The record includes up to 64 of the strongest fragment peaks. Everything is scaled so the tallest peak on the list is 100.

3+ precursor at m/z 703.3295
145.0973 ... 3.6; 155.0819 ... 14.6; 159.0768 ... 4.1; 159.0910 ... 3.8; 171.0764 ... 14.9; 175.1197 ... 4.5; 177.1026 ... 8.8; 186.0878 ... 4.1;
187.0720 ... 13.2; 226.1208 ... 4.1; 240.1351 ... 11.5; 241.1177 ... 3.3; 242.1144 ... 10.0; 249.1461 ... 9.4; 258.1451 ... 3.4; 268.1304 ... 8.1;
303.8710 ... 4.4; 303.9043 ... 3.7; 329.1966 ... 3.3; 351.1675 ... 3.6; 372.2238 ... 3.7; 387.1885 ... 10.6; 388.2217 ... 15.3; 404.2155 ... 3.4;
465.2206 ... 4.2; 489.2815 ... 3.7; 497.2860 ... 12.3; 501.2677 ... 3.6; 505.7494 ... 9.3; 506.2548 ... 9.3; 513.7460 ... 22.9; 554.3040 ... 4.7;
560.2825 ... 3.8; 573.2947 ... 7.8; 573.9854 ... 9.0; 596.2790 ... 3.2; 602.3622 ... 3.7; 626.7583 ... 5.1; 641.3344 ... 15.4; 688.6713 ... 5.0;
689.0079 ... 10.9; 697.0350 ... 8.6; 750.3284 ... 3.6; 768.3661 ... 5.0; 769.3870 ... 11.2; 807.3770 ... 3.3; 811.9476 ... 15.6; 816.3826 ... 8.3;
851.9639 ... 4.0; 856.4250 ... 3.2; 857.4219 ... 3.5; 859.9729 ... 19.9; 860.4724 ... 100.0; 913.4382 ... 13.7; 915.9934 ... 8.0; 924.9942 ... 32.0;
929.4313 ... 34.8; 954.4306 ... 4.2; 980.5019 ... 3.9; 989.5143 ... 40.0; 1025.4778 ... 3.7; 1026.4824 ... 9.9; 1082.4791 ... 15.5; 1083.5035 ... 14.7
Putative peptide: GEAGPP(+15.99)GPAGFAGPP(+15.99)GADGQP(+15.99)GAK
Estimated confidence: 0.35
Measured neutral mass: 2106.967 Da
Peaks accounted for:
a2+: 159.0768
b2+: 187.0720
int. P(+15.99)GA: 242.1144
y3-NH3+: 258.1451
int. GPP(+15.99): 268.1304
y4+: 388.2217
y10++: 465.2206
y11++: 513.7460
y6+: 573.2947
b9+: 750.3284
b10+: 807.3770
y9+: 816.3826
y10+: 929.4313
b11+: 954.4306
b12+: 1025.4778
y11+: 1026.4824
b13+: 1082.4791
y12+: 1083.5035

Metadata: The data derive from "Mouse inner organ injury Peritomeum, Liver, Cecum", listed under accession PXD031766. Organism of origin: Mus musculus. Experimental condition: strain: C57BL/6J; genotype: wild type; material: peritoneum; site: distant wound; treatment: surface matrix labeling with NHS-biotin and distant injury; time: 24 hours post injury; extract: streptavidin pulldown of biotin-labeled matrix. The proteins were cleaved with trypsin. Instrument used: Q Exactive HF. Fragmentation used: HCD.